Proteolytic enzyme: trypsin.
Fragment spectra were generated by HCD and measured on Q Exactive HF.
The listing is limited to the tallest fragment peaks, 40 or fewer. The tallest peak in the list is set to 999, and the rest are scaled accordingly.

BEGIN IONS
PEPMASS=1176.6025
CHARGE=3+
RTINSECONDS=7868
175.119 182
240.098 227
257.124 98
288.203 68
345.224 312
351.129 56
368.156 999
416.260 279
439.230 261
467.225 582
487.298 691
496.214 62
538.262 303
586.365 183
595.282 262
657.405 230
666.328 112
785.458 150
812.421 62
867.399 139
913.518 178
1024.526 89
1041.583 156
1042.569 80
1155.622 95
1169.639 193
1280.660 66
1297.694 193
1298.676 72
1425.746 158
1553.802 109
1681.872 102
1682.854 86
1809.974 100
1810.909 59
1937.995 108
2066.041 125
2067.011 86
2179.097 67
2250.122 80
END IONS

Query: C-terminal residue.
R = arginine.

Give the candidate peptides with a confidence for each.
#1 (pyro)-QQQVAGANSAGAVLALQQQQQQQQQQQAVAAGLR - near certain

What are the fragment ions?
- b3, 368.156
- y5, 487.298
- b4, 467.225
- y3, 345.224
- b5, 538.262
- y4, 416.260
- b6, 595.282
- a4, 439.230
- y7, 657.405
- b2, 240.098
- y12, 1297.694
- y11, 1169.639
- y6, 586.365
- y1, 175.119
- y9, 913.518
- y13, 1425.746
- y10, 1041.583
- y8, 785.458
- b9, 867.399
- y18, 2066.041
- b7, 666.328
- y14, 1553.802
- y17, 1937.995
- y15, 1681.872
- internal QQ, 257.124
- y2, 288.203
- y12-NH3, 1280.660
- b3-NH3, 351.129